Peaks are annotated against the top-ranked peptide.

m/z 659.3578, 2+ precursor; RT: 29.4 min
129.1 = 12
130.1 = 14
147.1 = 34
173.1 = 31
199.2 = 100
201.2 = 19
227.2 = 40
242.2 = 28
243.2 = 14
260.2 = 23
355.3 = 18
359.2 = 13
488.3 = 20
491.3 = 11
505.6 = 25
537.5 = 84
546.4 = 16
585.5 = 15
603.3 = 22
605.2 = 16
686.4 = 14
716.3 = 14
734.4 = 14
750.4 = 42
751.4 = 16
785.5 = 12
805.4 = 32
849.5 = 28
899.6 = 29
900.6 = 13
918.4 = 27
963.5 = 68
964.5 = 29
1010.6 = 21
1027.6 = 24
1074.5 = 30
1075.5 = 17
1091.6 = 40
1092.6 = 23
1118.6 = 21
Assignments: 147.1 -> y(1), 260.2 -> y(2), 359.2 -> y(3), 488.3 -> y(4), 603.3 -> y(5), 750.4 -> y(6), 849.5 -> y(7), 963.5 -> y(8), 1091.6 -> y(9), 546.4 -> y(9) 2+, 227.2 -> b(2), 355.3 -> b(3), 129.1 -> y(1)-H2O, 130.1 -> y(1)-NH3, 242.2 -> y(2)-H2O, 1074.5 -> y(9)-NH3, 537.5 -> y(9)-H2O 2+, 199.2 -> a(2), 751.4 -> y(6) M+1, 964.5 -> y(8) M+1, 1075.5 -> y(9)-NH3 M+1, 1092.6 -> y(9) M+1
Assignment: ILQNVM(+15.99)DEVIK - almost certain, 99%
Calculated mass: 1316.7010 Da
Bond coverage: 9 of 10
From protein: Glutamate dehydrogenase (Ccel_2430, B8I5M4)
Protein positions: 3-13
Observed mass: 1316.701 Da

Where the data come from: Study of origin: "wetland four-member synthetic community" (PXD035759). Sample conditions: organism: Ruminiclostridium cellulolyticum + Desulfovibrio vulgaris + Methanospirillum hungatei + Methanosaeta concilii; strain: H10 + Hildenborough + JF-1 + GP6; material: cells (quad-culture cell pellet); medium: modified VM medium with 10 g/L cellulose. Digestion: trypsin. Setup: LTQ Orbitrap Elite, HCD. Low-resolution MS/MS; allow 0.5 m/z on fragment masses.